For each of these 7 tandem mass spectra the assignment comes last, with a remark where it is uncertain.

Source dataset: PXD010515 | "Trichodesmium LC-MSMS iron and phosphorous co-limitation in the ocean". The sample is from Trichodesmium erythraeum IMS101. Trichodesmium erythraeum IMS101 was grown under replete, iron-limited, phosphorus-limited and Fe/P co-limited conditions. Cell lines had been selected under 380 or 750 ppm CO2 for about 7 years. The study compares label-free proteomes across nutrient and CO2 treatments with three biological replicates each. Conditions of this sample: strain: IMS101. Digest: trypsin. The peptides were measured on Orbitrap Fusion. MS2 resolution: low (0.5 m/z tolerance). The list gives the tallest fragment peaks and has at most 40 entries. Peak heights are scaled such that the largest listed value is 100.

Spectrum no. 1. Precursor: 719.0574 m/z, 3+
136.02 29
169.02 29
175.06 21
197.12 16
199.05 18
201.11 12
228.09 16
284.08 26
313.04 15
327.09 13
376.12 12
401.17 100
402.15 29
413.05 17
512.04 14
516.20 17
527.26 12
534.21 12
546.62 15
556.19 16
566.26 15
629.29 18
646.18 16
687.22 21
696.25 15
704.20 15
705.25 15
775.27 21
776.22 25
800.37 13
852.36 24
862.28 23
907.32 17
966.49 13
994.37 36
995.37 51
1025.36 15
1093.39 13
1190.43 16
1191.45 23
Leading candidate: VVAQLQGVGIPVSMFIDPER (0.99)
PTMs: none | Calculated mass: 2154.1507 Da | Share of listed intensity explained: 43% | Protein match: Pyridoxine 5'-phosphate synthase (pdxJ, Q10X41) | Protein's organism: Trichodesmium erythraeum | Order taken from the database: A3-G7, V8-G9, P18-E19
Fragment annotation:
175.06 y1
199.05 b2
201.11 y3(2+)
401.17 y3
402.15 y3 M+1
516.20 y4
629.29 y5
696.25 b7
776.22 y6
852.36 b9
907.32 y7
994.37 y8
1093.39 y9
1190.43 y10

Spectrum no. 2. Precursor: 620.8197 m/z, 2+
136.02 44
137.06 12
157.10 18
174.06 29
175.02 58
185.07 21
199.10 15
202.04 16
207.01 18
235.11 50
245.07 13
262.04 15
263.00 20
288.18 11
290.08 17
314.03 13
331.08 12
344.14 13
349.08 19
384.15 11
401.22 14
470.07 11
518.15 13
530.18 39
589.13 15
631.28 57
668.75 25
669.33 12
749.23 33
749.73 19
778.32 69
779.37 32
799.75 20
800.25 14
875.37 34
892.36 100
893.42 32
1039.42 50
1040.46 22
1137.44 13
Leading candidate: NSFNFTELIR (0.99)
PTMs: none | Calculated mass: 1239.6248 Da | Share of listed intensity explained: 61% | Protein match: DUF3318 domain-containing protein (Tery_3464, Q10YW9) | Protein's organism: Trichodesmium erythraeum | Order taken from the database: N1-S2
Fragment annotation:
157.10 y1-H2O
174.06 a2
175.02 y1
185.07 b2-NH3
202.04 b2
288.18 y2
331.08 b3-H2O
349.08 b3
384.15 y3-NH3
401.22 y3
530.18 y4
631.28 y5
778.32 y6
779.37 y6 M+1
875.37 y7-NH3
892.36 y7
893.42 y7 M+1
1039.42 y8
1040.46 y8 M+1

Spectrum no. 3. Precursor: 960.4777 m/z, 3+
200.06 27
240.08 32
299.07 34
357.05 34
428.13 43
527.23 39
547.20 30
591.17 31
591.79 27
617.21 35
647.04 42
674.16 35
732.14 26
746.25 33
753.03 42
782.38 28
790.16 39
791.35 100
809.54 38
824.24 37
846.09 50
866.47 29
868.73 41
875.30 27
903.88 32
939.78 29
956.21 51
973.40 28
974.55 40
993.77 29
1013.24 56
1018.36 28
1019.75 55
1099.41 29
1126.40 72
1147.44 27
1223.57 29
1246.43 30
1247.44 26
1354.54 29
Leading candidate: VAQEVGM(ox)TQDSYTVMHLDLASLEVVK (0.65) or VAQEVGMTQDSYTVM(ox)HLDLASLEVVK (0.20)
Positional isomers that this scan does not fully resolve.
Protein match: Protochlorophyllide reductase (Tery_0109, Q11A66) | Protein's organism: Trichodesmium erythraeum
Fragment annotation for the first candidate:
299.07 b3
428.13 b4
527.23 b5
674.16 y6
903.88 y24(3+)
973.40 y9
1147.44 b21(2+)
1223.57 y11
1354.54 y12

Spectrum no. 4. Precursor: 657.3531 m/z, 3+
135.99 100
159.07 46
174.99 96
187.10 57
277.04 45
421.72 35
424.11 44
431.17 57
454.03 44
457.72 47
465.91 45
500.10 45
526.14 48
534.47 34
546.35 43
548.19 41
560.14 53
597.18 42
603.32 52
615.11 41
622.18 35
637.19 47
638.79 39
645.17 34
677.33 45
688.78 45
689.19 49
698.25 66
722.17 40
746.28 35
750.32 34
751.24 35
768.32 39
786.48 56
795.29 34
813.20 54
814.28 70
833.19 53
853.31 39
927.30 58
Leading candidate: LVGQSLGLLYLDTGAMYR (0.90)
PTMs: none | Calculated mass: 1969.0343 Da | Share of listed intensity explained: 23% | Protein match: Bifunctional pantoate ligase/cytidylate kinase (panC/cmk, Q110U9) | Protein's organism: Trichodesmium erythraeum | Order taken from the database: L1-L8, L9-L11, G14-Y17
Fragment annotation:
135.99 Imm-Y
174.99 y1
597.18 y5
637.19 b12(2+) or b7-H2O
698.25 y6
768.32 b8
813.20 y7

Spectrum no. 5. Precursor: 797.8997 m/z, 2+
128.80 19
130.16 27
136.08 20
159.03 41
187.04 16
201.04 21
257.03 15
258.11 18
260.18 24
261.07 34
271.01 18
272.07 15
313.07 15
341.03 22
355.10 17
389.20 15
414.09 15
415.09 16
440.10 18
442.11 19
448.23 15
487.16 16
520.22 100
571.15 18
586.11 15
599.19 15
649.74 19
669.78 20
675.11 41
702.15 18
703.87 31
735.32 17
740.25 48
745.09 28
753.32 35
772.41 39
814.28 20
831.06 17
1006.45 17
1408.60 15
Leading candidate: WSWENTASIPYLK (0.90)
PTMs: none | Calculated mass: 1593.7827 Da | Share of listed intensity explained: 25% | Protein match: Cyanoexosortase B system-associated protein (Tery_2692, Q111E3) | Protein's organism: Trichodesmium erythraeum | Order taken from the database: S2-E4, N5-I9, P10-Y11, L12-K13
Fragment annotation:
130.16 y1-NH3
136.08 Imm-Y
260.18 y2
442.11 b3-H2O
520.22 y4
571.15 b4-H2O
1006.45 y9
1408.60 y12

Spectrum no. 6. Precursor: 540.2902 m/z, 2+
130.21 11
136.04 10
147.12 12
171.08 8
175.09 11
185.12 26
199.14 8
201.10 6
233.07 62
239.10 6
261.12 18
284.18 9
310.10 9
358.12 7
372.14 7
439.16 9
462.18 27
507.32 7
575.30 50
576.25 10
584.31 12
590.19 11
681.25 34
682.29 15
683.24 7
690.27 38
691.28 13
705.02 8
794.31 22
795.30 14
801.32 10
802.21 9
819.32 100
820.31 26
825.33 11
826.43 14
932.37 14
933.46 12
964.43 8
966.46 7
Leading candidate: FLEDISISR (0.99)
PTMs: none | Calculated mass: 1078.5659 Da | Share of listed intensity explained: 56% | Protein match: Uncharacterized AAA domain-containing protein ycf46 (Tery_4713, Q10VP8) | Protein's organism: Trichodesmium erythraeum | Order taken from the database: S6-S8
Fragment annotation:
175.09 y1
233.07 a2
261.12 b2
358.12 y3-NH3
372.14 b3-H2O
462.18 y4
575.30 y5
576.25 y5 M+1
690.27 y6
691.28 y6 M+1
801.32 y7-H2O
819.32 y7
820.31 y7 M+1
932.37 y8

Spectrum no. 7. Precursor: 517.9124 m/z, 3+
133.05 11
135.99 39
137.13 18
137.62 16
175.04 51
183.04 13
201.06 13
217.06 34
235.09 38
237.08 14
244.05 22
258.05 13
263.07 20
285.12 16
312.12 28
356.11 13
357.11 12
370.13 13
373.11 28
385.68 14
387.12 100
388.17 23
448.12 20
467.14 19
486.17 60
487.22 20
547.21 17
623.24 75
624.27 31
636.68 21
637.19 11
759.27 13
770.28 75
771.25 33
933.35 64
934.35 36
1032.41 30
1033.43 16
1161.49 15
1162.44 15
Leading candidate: FDQEVYFHVPDR (0.99)
PTMs: none | Calculated mass: 1550.7154 Da | Share of listed intensity explained: 78% | Protein match: Vesicle-fusing ATPase (Tery_2337, Q112L7) | Protein's organism: Trichodesmium erythraeum | Order taken from the database: F1-D2, P10-D11
Fragment annotation:
135.99 Imm-Y
175.04 y1
235.09 a2
244.05 y4(2+)
263.07 b2
312.12 y5(2+) or y7(3+)
370.13 y3-NH3
373.11 b3-H2O
385.68 y6(2+)
387.12 y3
388.17 y3 M+1
467.14 y7(2+)
486.17 y4
487.22 y4 M+1
623.24 y5
624.27 y5 M+1
636.68 y10-NH3(2+) or y10-H2O(2+)
770.28 y6
771.25 y6 M+1
933.35 y7
934.35 y7 M+1
1032.41 y8
1033.43 y8 M+1
1161.49 y9